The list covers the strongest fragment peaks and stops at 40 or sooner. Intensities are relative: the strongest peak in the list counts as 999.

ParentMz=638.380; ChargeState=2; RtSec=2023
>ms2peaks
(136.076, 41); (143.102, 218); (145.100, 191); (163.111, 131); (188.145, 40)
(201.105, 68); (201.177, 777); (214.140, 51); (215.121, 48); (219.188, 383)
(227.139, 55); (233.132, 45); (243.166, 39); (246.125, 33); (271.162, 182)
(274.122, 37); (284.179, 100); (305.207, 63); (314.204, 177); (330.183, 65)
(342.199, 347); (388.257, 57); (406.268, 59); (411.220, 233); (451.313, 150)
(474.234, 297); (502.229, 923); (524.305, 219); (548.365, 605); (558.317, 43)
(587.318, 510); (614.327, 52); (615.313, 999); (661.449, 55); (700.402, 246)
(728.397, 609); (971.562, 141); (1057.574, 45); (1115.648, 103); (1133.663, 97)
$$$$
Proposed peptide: C(cam)ILDLLPK(itraq8)
P(correct): 45%
Other candidates: C(cam)LLDLLPK(itraq8) 45%
Fragment assignments for the first candidate: {"b5": 615.313, "b4": 502.229, "b6": 728.397, "y2": 548.365, "a5": 587.318, "int. ILD": 342.199, "a4": 474.234, "a6": 700.402, "y1": 451.313, "cleaved tag": 305.207, "y3": 661.449, "b2": 274.122, "a2": 246.125}

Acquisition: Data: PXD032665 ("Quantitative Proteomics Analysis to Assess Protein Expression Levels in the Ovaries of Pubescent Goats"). Origin (species): Capra hircus. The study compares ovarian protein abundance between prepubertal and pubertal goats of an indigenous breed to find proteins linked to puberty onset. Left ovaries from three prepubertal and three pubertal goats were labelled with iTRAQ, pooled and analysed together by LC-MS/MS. Sample conditions: strain: Anhui white goat; material: ovary; itraq mix: prepubertal and pubertal ovaries. Peptides were generated by digestion with trypsin. Tandem mass spectra were obtained on Q Exactive HF.